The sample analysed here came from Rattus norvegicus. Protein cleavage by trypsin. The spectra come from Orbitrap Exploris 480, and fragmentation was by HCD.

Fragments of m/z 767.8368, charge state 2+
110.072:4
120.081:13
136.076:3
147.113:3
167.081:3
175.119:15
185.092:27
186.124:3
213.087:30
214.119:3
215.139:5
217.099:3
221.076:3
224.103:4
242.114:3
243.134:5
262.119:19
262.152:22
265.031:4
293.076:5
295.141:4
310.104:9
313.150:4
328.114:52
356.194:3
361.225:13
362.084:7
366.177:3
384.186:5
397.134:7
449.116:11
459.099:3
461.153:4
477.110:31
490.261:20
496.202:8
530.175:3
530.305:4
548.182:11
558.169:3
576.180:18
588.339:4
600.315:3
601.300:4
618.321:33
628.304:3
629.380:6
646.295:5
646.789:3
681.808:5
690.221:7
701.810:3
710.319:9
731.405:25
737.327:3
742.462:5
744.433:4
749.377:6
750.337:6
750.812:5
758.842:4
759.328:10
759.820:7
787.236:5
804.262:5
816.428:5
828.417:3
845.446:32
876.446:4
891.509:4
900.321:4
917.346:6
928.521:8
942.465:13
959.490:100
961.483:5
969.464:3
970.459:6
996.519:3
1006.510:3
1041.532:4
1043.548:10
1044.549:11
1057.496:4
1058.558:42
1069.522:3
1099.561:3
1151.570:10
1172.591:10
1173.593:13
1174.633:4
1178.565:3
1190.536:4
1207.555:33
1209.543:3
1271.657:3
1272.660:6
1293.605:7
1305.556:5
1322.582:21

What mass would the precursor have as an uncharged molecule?
It comes to 1533.659 Da, via (m/z − 1.00728) × 2.

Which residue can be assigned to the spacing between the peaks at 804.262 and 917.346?
Here the gap is 113.084, a match for leucine or isoleucine (L/I) with its residue mass of 113.084.

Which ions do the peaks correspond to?
175.119 y1, 185.092 a2, 186.124 int. VN-CO, 213.087 b2, 214.119 int. VN, 262.152 y2, 265.031 int. DC[+45.9877], 310.104 b3-H2O, 328.114 b3, 356.194 int. NLQ, 362.084 int. PDC[+45.9877], 449.116 a4, 459.099 b4-H2O, 461.153 int. PDC[+45.9877]V, 477.110 b4, 490.261 y4, 548.182 a5, 558.169 b5-H2O, 576.180 b5, 600.315 y5-H2O, 618.321 y5, 690.221 b6, 701.810 y12-NH3^2+, 710.319 y12^2+, 731.405 y6, 759.328 parent-NH3^2+, 787.236 b7-NH3, 804.262 b7, 828.417 y7-NH3, 845.446 y7, 900.321 b8-NH3, 917.346 b8, 942.465 y8-NH3, 959.490 y8, 1041.532 y9-NH3, 1058.558 y9, 1190.536 y10-NH3, 1207.555 y10, 1305.556 y11-NH3, 1322.582 y11

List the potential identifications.
DPDC[+45.9877]VNNLQEVSR
Reliability: almost certain

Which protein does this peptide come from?
Carboxypeptidase (Ctsa, A6JXC2), residues 266 to 278 (shared; other genes: 1).